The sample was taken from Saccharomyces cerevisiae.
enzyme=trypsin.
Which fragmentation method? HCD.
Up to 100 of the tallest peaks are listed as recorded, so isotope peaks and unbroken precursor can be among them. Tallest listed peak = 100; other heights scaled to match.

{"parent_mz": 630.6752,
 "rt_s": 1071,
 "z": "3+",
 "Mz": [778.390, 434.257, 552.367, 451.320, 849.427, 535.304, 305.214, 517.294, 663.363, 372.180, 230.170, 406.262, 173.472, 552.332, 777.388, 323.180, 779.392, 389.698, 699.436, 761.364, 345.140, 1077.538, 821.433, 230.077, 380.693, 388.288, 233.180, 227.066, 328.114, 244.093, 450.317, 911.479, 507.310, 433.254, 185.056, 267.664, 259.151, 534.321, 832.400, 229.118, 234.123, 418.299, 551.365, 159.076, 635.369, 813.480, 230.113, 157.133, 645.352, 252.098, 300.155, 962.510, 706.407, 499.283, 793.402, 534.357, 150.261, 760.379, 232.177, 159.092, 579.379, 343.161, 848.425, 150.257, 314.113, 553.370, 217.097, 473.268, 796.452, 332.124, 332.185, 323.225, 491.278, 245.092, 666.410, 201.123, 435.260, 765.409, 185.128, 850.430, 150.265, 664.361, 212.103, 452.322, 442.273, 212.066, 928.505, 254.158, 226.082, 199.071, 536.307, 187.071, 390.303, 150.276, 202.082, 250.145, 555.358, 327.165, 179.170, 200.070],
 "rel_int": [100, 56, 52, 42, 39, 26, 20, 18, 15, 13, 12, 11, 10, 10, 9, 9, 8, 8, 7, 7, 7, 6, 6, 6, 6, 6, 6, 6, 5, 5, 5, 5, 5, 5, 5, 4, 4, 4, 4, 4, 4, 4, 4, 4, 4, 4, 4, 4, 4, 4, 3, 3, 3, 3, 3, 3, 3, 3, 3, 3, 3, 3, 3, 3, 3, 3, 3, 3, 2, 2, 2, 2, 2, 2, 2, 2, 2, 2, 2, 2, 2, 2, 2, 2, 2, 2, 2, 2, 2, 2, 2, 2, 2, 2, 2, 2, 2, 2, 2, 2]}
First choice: [iTRAQ8plex]-ETQDALDNFTK[iTRAQ8plex] (confidence 99%)
PTMs: an iTRAQ 8-plex tag on the N-terminus and an iTRAQ 8-plex tag on K11; Mass error: +2.4 ppm; Explained intensity: 71%; Bond coverage: 10 of 10; Species: Saccharomyces cerevisiae; Measured neutral mass: 1889.004 Da; Residues whose order the peaks leave open: none
Assignments: 778.390 [b4+], 434.257 [b1+], 552.367 [y2+], 451.320 [y1+], 849.427 [b5+], 535.304 [b2+], 305.214 [whole tag], 517.294 [b2-H2O+], 663.363 [b3+], 406.262 [a1+], 779.392 [b4+ isotope], 699.436 [y3+], 761.364 [b4-NH3+], 345.140 [int(TQD)], 1077.538 [b7+], 821.433 [a5+], 230.077 [int(DN)], 244.093 [int(QD)], 911.479 [y5-NH3+], 507.310 [a2+], 832.400 [b5-NH3+], 229.118 [int(LD)], 159.076 [int(DA-CO)], 635.369 [a3+], 813.480 [y4+], 230.113 [int(TQ)], 157.133 [int(AL-CO)], 645.352 [b3-H2O+], 300.155 [int(DAL)], 962.510 [b6+], 534.357 [y2-H2O+], 760.379 [b4-H2O+], 343.161 [int(LDN)], 553.370 [y2+ isotope], 796.452 [y4-NH3+], 201.123 [int(LD-CO)], 435.260 [b1+ isotope], 185.128 [int(AL)], 850.430 [b5+ isotope], 664.361 [b3+ isotope], 212.103 [int(TQ-H2O)], 452.322 [y1+ isotope], 928.505 [y5+], 536.307 [b2+ isotope], 187.071 [int(DA)], 202.082 [int(DN-CO)]